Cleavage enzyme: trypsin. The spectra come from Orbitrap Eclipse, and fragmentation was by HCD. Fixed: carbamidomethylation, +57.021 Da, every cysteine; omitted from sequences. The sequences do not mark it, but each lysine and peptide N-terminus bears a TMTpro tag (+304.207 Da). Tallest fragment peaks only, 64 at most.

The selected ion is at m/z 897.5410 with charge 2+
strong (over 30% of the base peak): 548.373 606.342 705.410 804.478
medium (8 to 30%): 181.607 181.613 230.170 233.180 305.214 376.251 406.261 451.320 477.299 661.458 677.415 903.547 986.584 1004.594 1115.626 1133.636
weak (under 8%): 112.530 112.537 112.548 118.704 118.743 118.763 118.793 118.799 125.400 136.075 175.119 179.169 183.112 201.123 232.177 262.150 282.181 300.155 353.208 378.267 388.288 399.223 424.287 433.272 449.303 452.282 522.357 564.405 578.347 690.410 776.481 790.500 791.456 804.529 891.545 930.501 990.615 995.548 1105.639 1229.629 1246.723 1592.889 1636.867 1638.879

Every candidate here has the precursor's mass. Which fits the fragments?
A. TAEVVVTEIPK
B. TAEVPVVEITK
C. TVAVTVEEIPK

(A)
Compare the matched b and y ions: 15 for A, 5 for B and 9 for C.

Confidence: 0.90
Ion assignments: 451.32 -> y1, 548.37 -> y2, 661.46 -> y3, 790.50 -> y4, 891.55 -> y5, 990.62 -> y6, 406.26 -> b1, 477.30 -> b2, 606.34 -> b3, 705.41 -> b4, 804.48 -> b5, 903.55 -> b6, 1004.59 -> b7, 1133.64 -> b8, 1246.72 -> b9, 986.58 -> b7-H2O, 1115.63 -> b8-H2O, 378.27 -> a1, 449.30 -> a2, 578.35 -> a3, 677.42 -> a4, 776.48 -> a5, 1105.64 -> a8, 183.11 -> int. VT-H2O, 201.12 -> int. VT, 300.16 -> int. AEV, 399.22 -> int. AEVV, 305.21 -> intact tag